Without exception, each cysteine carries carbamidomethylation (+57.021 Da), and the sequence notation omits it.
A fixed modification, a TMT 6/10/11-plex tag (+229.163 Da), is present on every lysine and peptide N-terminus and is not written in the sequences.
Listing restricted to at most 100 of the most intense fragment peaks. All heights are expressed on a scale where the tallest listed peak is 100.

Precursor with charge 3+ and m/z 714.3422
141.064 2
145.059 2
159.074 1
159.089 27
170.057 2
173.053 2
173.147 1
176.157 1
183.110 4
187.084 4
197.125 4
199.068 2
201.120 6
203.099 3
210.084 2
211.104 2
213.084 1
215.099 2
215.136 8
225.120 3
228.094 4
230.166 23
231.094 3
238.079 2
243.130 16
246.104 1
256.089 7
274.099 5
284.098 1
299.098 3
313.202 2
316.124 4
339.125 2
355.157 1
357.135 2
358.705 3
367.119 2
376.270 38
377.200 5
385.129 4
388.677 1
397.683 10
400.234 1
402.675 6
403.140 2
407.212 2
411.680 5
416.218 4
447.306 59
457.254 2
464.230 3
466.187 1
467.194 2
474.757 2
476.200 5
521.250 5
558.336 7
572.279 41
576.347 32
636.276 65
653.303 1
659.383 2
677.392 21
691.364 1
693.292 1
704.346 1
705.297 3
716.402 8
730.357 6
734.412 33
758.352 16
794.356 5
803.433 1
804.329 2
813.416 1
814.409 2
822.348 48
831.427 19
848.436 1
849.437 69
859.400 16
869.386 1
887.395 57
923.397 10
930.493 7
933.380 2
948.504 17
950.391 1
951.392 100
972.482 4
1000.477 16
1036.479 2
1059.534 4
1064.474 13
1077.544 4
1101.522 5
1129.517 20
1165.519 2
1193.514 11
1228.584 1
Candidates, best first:
- M[+15.9949]SGDWELEVN[+0.9840]GTEAK, probability 99%
Monoisotopic mass: 2140.0400 Da; Bond coverage: 14 of 14; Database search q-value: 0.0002; Organism: Mus musculus; Order not fixed by the main ion series: none
Marked peaks:
951.392 b6
849.437 y6
636.276 b4
447.306 y2
887.395 b6-CH4SO
822.348 b5
572.279 b4-CH4SO
376.270 y1
734.412 y5
576.347 y3
159.089 immonium W
230.166 tag ion
677.392 y4
1129.517 b8-CH4SO
831.427 y6-H2O
948.504 y7
758.352 b5-CH4SO
1000.477 b7-CH4SO
243.130 internal EL
1064.474 b7
1193.514 b8
923.397 a6
215.136 internal EL-CO
716.402 y5-H2O
256.089 internal N[+0.9840]GT-H2O
930.493 y7-H2O
558.336 y3-H2O
377.200 b1
794.356 a5
274.099 internal N[+0.9840]GT
521.250 b3
1077.544 y8
416.218 y6-H2O^2
316.124 internal WE
1059.534 y8-H2O
358.705 y5-H2O^2
203.099 internal TE-CO
231.094 internal TE
225.120 internal EL-H2O
464.230 b2
1036.479 a7
173.053 internal GD
145.059 internal SG
659.383 y4-H2O
933.380 b6-H2O
1165.519 a8
141.064 internal GT-H2O
474.757 y7^2
457.254 b3-CH4SO
215.099 internal VN[+0.9840]
403.140 internal N[+0.9840]GTE
400.234 b2-CH4SO
159.074 internal GT
213.084 internal TE-H2O
1228.584 b9-CH4SO

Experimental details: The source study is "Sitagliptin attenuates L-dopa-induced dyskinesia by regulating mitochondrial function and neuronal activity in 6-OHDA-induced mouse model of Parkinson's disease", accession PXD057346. Biological source: Mus musculus. Experimental condition: run type: fraction series; material: striatum; mixed conditions: vehicle + L-dopa and sitagliptin + L-dopa; fraction: fraction 05. Proteolytic enzyme: trypsin. Instrument and fragmentation method: Orbitrap Exploris 240, HCD.